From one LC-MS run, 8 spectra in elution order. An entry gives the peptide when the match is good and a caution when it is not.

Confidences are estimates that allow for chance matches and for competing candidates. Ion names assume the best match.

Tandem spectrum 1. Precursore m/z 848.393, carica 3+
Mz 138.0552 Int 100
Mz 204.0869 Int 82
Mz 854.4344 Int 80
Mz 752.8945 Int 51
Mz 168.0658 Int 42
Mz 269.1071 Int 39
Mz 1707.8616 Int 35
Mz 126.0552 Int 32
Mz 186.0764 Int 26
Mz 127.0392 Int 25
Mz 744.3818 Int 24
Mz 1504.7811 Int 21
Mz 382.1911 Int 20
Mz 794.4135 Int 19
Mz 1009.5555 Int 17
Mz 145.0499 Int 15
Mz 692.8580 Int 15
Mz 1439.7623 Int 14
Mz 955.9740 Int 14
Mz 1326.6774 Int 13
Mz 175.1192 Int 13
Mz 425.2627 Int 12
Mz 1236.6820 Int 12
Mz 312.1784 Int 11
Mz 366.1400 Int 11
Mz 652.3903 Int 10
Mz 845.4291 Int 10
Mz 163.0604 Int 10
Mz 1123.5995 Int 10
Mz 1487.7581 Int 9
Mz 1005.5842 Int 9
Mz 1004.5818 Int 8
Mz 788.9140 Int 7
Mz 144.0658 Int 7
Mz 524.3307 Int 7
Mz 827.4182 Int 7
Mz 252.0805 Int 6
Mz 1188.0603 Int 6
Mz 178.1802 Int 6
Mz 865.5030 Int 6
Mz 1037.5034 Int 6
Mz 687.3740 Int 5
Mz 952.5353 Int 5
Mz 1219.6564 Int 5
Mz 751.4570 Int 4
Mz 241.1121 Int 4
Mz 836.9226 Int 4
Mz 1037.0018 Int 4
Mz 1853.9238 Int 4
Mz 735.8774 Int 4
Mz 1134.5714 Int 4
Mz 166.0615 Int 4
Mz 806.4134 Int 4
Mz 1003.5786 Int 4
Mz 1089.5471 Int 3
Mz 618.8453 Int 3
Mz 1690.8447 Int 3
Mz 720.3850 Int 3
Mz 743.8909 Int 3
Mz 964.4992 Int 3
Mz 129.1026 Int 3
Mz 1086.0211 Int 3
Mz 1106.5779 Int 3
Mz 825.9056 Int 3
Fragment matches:
y1 +R 175.1192
y2 +H 312.1784
y3 +L 425.2627
y4 +V 524.3307
y5 +Q 652.3903
y6 +V 751.4570
y7 +N 865.5030
y8 +S 952.5353
y9 +G 1009.5555
y10 +N 1123.5995
y11 +I 1236.6820
y11(2+) 618.8453
y12(2+) +H 687.3740
b2 +MH 269.1071
b3 +I 382.1911
y10-NH3 1106.5779
y11-NH3 1219.6564
a2 241.1121
ox HexNAc fragment 138.0552
ox HexNAc fragment 144.0658
ox HexNAc-2H2O 168.0658
ox HexNAc-H2O 186.0764
ox HexNAc 204.0869
ox HexHexNAc 366.1400
Y0(2+) 752.8945
Y1(2+) 854.4344
Y2(2+) 955.9740
Y3(2+) 1037.0018
Y0 1504.7811
Y1 1707.8616
Y1+Fuc 1853.9238
Y3(2+) 13C 1037.5034
First choice: MHIN(+1038.38)GSNVQVLHR - 0.90

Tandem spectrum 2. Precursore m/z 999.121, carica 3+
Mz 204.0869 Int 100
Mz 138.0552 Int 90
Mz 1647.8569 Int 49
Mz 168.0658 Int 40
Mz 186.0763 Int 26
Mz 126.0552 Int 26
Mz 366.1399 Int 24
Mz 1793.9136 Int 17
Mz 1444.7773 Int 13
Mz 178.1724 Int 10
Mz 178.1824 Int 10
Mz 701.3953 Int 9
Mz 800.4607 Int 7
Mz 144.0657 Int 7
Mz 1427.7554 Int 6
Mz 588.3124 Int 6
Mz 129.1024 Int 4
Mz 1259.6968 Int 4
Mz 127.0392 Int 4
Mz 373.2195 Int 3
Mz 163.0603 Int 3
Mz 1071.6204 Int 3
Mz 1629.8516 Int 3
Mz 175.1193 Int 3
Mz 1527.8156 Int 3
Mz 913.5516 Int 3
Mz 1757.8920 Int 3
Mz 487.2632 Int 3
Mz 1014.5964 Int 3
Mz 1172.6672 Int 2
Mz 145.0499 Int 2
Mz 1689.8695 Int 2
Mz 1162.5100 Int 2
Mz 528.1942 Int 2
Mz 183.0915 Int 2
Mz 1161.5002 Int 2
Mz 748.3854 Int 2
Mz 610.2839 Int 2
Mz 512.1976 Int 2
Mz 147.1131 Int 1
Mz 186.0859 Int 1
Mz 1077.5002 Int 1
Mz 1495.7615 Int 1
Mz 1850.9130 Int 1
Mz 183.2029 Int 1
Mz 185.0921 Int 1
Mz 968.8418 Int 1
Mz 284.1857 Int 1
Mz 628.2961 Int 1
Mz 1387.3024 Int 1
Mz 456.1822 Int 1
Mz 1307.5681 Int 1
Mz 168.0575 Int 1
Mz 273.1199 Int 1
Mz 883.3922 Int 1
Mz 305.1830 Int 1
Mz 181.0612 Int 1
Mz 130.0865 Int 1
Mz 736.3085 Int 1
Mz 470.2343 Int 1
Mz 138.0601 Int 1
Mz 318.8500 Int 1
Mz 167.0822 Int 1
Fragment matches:
y1 +R 175.1193
y3 +PT 373.2195
y4 +N 487.2632
y5 +T 588.3124
y6 +I 701.3953
y7 +V 800.4607
y8 +L 913.5516
y9 +T 1014.5964
y10 +G 1071.6204
y11 +T 1172.6672
y12 +S 1259.6968
b2 +AN 186.0859
b3 +S 273.1199
y4-NH3 470.2343
b7-NH3 628.2961
ox HexNAc fragment 138.0552
ox HexNAc fragment 144.0657
ox HexNAc-2H2O 168.0658
ox HexNAc-H2O 186.0763
ox HexNAc 204.0869
ox HexHexNAc 366.1399
ox HexHexNAcFuc 512.1976
ox Hex2HexNAc 528.1942
Y0 1444.7773
Y1 1647.8569
Y1+Fuc 1793.9136
First choice: ANSTGTLVITNPTR plus an N-glycan near 1550 Da; its composition is open, taking the precursor as the M+1 isotope peak - 0.90

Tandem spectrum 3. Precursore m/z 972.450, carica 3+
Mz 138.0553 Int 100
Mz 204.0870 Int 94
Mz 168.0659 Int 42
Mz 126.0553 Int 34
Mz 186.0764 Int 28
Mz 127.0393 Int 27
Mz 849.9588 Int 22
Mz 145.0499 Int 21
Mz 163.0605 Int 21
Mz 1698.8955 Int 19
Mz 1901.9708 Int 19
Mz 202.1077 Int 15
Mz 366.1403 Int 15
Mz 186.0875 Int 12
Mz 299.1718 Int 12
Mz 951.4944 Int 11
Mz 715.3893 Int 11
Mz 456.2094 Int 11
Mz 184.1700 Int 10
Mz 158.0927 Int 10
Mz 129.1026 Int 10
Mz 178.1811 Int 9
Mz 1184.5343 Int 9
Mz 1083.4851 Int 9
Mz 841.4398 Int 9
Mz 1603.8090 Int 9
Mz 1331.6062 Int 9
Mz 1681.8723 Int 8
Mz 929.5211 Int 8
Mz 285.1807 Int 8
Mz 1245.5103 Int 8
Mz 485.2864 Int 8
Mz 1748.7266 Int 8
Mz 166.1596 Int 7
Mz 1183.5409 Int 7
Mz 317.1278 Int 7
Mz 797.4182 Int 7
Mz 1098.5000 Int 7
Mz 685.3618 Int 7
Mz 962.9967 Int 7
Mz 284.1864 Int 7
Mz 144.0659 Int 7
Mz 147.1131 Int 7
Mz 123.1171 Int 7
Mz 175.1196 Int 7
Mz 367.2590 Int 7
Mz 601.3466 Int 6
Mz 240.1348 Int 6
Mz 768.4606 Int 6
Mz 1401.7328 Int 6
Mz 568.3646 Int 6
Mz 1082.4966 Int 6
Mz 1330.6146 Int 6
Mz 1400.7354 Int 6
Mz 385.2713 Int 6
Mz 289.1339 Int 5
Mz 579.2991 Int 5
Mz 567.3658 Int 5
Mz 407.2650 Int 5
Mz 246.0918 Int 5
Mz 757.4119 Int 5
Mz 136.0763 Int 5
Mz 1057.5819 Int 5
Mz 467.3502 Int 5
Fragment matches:
y1 +K 147.1131
y3 +FL 407.2650
y5 +GH 601.3466
y6 +N 715.3893
y8 +TI 929.5211
y9 +Q 1057.5819
y13 1400.7354
y14(2+) +L 757.4119
b2 +NA 186.0875
b3 +L 299.1718
y1-H2O 129.1026
a2 158.0927
ox HexNAc fragment 138.0553
ox HexNAc fragment 144.0659
ox HexNAc-2H2O 168.0659
ox HexNAc-H2O 186.0764
ox HexNAc 204.0870
ox HexHexNAc 366.1403
Y0(2+) 849.9588
Y1(2+) 951.4944
Y0 1698.8955
Y1 1901.9708
y13 13C 1401.7328
First choice: NALGTANQTINGHFLK carrying about 1216 Da of N-glycan of unsettled composition - 0.90

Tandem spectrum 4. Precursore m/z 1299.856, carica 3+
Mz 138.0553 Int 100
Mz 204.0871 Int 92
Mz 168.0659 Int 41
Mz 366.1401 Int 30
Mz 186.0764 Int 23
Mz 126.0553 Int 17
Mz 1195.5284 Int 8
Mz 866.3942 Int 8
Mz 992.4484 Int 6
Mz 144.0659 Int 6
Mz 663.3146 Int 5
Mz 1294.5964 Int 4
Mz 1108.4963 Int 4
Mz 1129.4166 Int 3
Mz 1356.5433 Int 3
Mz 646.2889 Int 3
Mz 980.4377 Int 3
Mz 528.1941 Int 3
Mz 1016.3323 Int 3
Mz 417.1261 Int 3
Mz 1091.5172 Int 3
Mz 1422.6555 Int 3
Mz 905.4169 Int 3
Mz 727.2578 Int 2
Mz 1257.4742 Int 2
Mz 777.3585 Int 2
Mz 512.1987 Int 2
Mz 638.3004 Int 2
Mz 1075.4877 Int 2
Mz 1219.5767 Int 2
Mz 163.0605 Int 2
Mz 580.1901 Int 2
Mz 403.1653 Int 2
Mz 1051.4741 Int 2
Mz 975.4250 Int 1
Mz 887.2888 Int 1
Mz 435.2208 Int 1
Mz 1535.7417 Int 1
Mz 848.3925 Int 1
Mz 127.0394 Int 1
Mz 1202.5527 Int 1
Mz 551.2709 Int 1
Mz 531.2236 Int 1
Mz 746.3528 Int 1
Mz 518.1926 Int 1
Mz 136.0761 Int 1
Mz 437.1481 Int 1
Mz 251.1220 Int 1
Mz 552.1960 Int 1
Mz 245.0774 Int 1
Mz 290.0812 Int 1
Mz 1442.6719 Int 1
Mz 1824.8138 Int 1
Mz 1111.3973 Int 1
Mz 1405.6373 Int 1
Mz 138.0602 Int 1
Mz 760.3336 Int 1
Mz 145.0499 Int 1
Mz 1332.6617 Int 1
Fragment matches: none made
First choice: not identified

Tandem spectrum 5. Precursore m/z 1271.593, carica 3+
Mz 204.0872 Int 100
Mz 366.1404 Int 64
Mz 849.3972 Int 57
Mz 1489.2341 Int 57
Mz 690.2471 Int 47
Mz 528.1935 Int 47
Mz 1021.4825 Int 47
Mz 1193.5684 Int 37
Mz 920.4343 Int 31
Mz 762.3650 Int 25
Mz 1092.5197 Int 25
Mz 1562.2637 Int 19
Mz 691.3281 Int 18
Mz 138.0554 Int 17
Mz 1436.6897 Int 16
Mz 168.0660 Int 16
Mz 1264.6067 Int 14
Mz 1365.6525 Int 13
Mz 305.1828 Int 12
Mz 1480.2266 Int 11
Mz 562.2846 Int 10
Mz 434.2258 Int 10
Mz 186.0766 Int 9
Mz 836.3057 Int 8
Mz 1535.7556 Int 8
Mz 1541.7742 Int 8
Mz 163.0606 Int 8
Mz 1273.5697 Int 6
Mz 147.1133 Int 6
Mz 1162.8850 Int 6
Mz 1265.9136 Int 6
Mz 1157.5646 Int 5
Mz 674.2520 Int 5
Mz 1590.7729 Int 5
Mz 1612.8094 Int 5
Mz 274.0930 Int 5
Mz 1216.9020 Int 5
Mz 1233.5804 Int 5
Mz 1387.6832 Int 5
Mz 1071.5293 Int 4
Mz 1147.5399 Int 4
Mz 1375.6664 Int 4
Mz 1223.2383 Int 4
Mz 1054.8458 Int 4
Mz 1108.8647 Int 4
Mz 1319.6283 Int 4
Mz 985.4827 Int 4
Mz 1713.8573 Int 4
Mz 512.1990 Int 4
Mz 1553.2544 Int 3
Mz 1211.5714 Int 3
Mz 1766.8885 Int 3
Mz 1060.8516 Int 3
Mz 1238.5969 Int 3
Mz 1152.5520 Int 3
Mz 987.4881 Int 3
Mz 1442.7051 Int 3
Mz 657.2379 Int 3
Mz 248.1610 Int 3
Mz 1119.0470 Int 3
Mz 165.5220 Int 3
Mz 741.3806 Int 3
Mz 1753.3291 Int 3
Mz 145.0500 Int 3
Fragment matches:
y1 +K 147.1133
y2 +T 248.1610
y3 +G 305.1828
y4 +E 434.2258
y5 +Q 562.2846
y6 +E 691.3281
y7 +A 762.3650
y8 +S 849.3972
y9 +A 920.4343
y10 +T 1021.4825
y11 +A 1092.5197
y12 +T 1193.5684
y13 +A 1264.6067
y14 +T 1365.6525
y15 +A 1436.6897
y16 +V 1535.7556
y23(2+) 1119.0470
ox HexNAc fragment 138.0554
ox HexNAc-2H2O 168.0660
ox HexNAc-H2O 186.0766
ox HexNAc 204.0872
ox HexHexNAc 366.1404
ox HexHexNAcFuc 512.1990
ox Hex2HexNAc 528.1935
Y2(3+) 1060.8516
Y0(2+) 1387.6832
Y1(2+) 1489.2341
Y1+Fuc(2+) 1562.2637
Y2(2+) 1590.7729
First choice: LNPN(+1038.38)VTLDGDSLVATATATASAEQEGTK - 0.90
Protein's organism: Mus musculus

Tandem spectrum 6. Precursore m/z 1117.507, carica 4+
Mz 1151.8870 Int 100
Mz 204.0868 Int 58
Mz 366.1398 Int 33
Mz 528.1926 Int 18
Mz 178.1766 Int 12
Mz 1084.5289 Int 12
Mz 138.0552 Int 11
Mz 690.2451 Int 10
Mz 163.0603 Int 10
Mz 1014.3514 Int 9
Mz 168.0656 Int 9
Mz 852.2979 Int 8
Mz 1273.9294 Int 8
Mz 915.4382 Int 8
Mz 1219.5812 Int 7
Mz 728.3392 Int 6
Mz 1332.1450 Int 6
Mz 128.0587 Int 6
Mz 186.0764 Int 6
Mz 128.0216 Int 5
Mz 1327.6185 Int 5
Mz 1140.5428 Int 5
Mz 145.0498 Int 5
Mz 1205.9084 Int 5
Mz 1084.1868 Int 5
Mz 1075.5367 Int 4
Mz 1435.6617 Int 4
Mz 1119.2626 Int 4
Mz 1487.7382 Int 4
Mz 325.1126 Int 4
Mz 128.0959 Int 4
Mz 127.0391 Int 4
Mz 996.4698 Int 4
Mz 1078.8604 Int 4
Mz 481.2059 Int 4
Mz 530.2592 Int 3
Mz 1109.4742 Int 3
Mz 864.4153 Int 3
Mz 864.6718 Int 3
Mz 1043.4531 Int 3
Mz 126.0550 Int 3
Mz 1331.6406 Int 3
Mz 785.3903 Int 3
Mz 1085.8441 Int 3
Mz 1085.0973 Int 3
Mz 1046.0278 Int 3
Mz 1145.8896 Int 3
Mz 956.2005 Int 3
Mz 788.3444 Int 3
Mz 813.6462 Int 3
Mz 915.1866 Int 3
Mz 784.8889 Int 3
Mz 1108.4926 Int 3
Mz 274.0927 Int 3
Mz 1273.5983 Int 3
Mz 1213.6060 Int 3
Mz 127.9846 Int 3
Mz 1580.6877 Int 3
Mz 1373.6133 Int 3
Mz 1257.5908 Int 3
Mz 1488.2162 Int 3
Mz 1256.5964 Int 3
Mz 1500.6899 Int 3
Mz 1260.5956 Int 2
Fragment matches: none made
First choice: not identified

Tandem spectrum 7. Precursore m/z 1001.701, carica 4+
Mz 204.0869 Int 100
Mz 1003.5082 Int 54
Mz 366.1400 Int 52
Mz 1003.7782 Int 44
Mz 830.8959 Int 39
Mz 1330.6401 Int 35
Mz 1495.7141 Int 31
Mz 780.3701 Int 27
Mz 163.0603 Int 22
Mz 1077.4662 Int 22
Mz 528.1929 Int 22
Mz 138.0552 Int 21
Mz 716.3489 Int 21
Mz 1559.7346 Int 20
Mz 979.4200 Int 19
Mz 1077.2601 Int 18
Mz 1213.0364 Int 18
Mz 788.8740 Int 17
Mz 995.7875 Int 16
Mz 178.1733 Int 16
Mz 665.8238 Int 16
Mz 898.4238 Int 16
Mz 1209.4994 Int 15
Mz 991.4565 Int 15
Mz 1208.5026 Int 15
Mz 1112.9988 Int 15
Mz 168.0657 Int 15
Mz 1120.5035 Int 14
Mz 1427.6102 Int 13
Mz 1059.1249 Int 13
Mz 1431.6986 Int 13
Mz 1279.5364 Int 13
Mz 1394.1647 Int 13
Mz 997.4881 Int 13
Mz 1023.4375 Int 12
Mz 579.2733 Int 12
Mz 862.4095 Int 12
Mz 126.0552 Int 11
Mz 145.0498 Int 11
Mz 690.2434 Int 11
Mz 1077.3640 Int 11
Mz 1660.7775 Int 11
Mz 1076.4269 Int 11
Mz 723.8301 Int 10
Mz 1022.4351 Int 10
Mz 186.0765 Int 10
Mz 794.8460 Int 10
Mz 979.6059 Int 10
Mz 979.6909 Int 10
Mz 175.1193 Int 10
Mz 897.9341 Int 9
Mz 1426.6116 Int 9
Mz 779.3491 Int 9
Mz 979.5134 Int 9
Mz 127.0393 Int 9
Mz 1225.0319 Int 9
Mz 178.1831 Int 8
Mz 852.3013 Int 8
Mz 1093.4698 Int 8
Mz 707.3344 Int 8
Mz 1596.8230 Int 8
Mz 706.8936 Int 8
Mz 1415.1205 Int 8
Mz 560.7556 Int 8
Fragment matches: none made
First choice: no confident match

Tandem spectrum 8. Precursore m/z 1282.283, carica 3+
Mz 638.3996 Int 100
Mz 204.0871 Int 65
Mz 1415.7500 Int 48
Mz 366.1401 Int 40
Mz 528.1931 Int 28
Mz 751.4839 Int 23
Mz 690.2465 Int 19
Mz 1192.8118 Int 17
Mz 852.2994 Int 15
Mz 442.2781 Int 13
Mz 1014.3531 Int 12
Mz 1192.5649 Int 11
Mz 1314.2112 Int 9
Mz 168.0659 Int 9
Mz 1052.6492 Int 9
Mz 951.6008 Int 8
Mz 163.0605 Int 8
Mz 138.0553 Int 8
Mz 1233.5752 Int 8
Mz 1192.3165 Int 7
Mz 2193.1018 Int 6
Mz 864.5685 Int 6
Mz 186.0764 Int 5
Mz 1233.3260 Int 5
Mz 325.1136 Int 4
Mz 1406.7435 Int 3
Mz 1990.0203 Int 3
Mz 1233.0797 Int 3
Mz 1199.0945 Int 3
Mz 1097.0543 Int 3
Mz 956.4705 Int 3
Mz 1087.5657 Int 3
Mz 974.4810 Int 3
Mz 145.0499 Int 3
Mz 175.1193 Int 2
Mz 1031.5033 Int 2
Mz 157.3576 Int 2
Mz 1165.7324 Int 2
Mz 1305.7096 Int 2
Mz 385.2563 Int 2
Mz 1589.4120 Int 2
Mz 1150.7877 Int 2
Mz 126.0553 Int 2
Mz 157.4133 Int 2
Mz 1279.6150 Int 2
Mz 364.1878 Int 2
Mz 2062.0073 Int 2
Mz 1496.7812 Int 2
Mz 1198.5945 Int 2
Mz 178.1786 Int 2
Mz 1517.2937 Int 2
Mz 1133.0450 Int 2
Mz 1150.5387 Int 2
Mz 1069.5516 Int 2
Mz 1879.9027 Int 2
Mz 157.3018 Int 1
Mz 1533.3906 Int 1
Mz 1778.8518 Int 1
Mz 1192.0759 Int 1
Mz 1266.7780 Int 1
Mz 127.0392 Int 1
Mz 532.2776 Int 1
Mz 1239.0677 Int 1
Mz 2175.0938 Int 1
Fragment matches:
y1 +R 175.1193
y3 +PI 385.2563
y4 +G 442.2781
y6 +PV 638.3996
y7 +L 751.4839
y8 +L 864.5685
y9 +S 951.6008
y10 +T 1052.6492
y11 +L 1165.7324
y12 +T 1266.7780
b11 974.4810
b12 +L 1087.5657
b20 1990.0203
b11-H2O 956.4705
b12-H2O 1069.5516
ox HexNAc fragment 138.0553
ox HexNAc-2H2O 168.0659
ox HexNAc-H2O 186.0764
ox HexNAc 204.0871
ox HexHexNAc 366.1401
ox Hex2HexNAc 528.1931
Y0(2+) 1314.2112
Y1(2+) 1415.7500
Y2(2+) 1517.2937
First choice: SVSVAAGDSTVLN(+1216.42)C(+57.02)TLTSLLPVGPIR via the M+1 peak - 0.90
Protein's organism: Mus musculus

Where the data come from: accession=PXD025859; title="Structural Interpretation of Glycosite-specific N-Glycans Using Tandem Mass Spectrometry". Proteins were digested with trypsin. The fragmentation method was HCD, and the measurements were made on Orbitrap Fusion Lumos.